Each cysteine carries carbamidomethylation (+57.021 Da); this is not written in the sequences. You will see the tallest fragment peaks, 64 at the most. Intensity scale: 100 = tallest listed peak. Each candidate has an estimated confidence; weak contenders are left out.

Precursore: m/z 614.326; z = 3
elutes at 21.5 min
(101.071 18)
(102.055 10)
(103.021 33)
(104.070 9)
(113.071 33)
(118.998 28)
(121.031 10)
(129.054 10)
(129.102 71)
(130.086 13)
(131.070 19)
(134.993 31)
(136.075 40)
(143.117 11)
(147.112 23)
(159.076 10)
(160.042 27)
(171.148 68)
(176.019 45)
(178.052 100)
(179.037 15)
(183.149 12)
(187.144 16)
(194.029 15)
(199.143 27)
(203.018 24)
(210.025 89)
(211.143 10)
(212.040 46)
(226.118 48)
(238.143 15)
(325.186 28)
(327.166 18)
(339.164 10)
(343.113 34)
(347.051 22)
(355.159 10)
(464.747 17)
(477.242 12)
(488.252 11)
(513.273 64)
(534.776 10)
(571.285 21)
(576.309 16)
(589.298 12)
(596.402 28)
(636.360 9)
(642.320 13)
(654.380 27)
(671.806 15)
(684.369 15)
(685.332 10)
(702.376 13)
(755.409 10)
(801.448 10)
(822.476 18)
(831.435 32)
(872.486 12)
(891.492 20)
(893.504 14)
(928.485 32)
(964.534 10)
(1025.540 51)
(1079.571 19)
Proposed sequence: no reliable match

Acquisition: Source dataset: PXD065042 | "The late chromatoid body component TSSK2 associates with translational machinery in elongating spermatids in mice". The sample under study is from Mus musculus. Experimental condition: strain: C57BL/6; material: testis lysate; treatment: control mouse IgG immunoprecipitation; extract: co-immunoprecipitation on Protein G beads. Enzyme used for proteolysis: trypsin. MS2 spectra: HCD, acquired on Q Exactive HF.